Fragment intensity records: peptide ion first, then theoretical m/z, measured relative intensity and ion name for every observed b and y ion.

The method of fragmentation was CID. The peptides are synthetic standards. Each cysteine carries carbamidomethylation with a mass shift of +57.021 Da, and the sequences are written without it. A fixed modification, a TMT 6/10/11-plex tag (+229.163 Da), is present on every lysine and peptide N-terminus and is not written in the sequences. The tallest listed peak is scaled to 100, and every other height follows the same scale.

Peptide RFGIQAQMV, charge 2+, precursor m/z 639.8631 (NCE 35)
249.127 4 y(2)
386.271 3 b(1)
416.256 4 b(5)++
451.774 5 b(6)++
515.803 80 b(7)++
533.340 2 b(2)
576.281 2 y(5)
581.324 100 b(8)++
590.361 41 b(3)
703.445 3 b(4)
831.504 5 b(5)
893.455 1 y(8)
902.541 7 b(6)
1030.599 8 b(7)

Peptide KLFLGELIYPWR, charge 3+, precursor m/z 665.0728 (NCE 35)
294.218 12 b(1)++
350.760 24 b(2)++
424.245 74 y(6)++
458.251 16 y(3)
480.836 45 b(4)++
509.347 21 b(5)++
573.868 70 b(6)++
587.428 4 b(1)
621.314 29 y(4)
630.410 100 b(7)++
686.952 48 b(8)++
700.512 1 b(2)
734.398 26 y(5)
768.484 48 b(9)++
817.010 3 b(10)++
847.581 22 b(3)
910.050 7 b(11)++
960.665 1 b(4)
976.525 5 y(7)
1017.686 1 b(5)
1033.547 26 y(8)
1146.729 15 b(6)
1259.813 1 b(7)
1293.699 4 y(10)
1372.897 2 b(8)
1406.783 3 y(11)
1535.960 2 b(9)

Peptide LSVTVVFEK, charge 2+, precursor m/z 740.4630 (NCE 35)
343.254 37 b(1)
376.276 83 y(1)
430.286 54 b(2)
476.289 4 y(6)++
505.318 25 y(2)
529.355 59 b(3)
569.339 4 y(8)++
630.402 50 b(4)
652.387 67 y(3)
729.471 37 b(5)
751.455 58 y(4)
828.539 48 b(6)
850.524 36 y(5)
951.571 100 y(6)
975.608 19 b(7)
1050.640 26 y(7)
1104.650 42 b(8)
1137.672 48 y(8)